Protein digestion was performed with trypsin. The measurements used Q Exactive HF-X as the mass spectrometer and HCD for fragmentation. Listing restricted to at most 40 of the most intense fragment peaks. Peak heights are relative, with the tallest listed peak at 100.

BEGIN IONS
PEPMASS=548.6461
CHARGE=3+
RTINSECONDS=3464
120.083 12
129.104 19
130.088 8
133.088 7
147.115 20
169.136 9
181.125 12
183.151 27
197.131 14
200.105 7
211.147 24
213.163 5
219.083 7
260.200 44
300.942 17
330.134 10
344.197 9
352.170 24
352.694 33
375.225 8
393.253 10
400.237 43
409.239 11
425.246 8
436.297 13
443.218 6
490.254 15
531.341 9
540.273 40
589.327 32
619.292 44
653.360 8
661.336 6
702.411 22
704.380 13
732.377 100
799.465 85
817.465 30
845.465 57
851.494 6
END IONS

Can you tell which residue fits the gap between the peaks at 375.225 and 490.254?
The step is 115.029; asparagine (N) with deamidation has residue mass 115.027 and matches it.

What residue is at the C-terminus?
The residue is lysine (K).

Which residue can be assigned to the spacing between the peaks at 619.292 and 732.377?
Peak-to-peak difference 113.085; matches leucine or isoleucine (L/I), residue mass 113.084.

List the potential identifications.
{"AFRDELLPLVN(+0.98)DIK": 0.98}

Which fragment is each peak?
- 120.083: Imm-F
- 129.104: y1-H2O
- 130.088: y1-NH3
- 147.115: y1
- 183.151: int. LP-CO
- 211.147: int. LP
- 213.163: int. LV
- 260.200: y2
- 330.134: int. VN(+0.98)D
- 375.225: y3
- 400.237: y7++
- 425.246: int. PLVN(+0.98)
- 443.218: int. LVN(+0.98)D
- 490.254: y4
- 540.273: int. PLVN(+0.98)D
- 589.327: y5
- 619.292: b5
- 653.360: int. PLVN(+0.98)DI
- 702.411: y6
- 704.380: a6
- 732.377: b6
- 799.465: y7
- 817.465: a7
- 845.465: b7

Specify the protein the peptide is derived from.
Glutamyl aminopeptidase Deblocking aminopeptidase (C122C_1939, A0ABM9UZ71, Leuconostoc gasicomitatum), residues 28 to 41.

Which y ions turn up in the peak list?
y1, y2, y3, y4, y5, y6 and y7.

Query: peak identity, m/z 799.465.
You are looking at y7 at m/z 799.465, which corresponds to the last 7 residues (PLVNDIK), charge 1+.